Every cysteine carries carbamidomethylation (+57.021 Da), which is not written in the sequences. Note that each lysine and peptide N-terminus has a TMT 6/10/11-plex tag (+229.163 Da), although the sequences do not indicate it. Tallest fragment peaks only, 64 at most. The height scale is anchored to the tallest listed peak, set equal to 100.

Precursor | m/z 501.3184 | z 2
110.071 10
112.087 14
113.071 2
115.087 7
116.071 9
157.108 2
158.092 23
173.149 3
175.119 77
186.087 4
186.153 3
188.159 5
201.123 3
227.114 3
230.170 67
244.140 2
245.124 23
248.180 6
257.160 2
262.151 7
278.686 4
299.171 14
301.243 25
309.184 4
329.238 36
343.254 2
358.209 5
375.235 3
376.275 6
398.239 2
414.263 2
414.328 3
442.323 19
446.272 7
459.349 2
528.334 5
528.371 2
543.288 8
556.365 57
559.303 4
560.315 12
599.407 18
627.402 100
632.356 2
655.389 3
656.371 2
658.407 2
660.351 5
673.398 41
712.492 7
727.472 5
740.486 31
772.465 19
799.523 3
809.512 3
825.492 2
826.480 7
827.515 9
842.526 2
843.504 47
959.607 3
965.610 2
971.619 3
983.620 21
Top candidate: VINALSR (0.99)
Modified residues: only the fixed ones | Precursor error: -1.0 ppm | Explained intensity: 76% | Cleavages seen: 6 of 6 | Precursor neutral mass: 1000.622 Da | Stretches of unproven order: none
Fragment annotation: 627.402 b4; 175.119 y1; 230.170 tag ion; 556.365 b3; 673.398 y6; 329.238 b1; 740.486 b5; 301.243 a1; 245.124 y2-NH3; 158.092 y1-NH3; 442.323 b2; 599.407 a4; 299.171 int(INA); 112.087 Imm-R-NH3; 560.315 y5; 827.515 b6; 543.288 y5-NH3; 262.151 y2; 712.492 a5; 446.272 y4; 358.209 y3-NH3; 186.087 int(NA); 375.235 y3; 799.523 a6; 809.512 b6-H2O; 414.328 a2; 201.123 int(LS); 655.389 y6-H2O; 656.371 y6-NH3; 157.108 y1-H2O; 528.371 a3; 244.140 y2-H2O

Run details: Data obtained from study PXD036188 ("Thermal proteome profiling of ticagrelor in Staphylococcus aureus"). The material is from Staphylococcus aureus. Sample details: tmt mix: ticagrelor doses and temperatures (2D thermal proteome profiling). Protease: trypsin. Mass spectrometer: Q Exactive.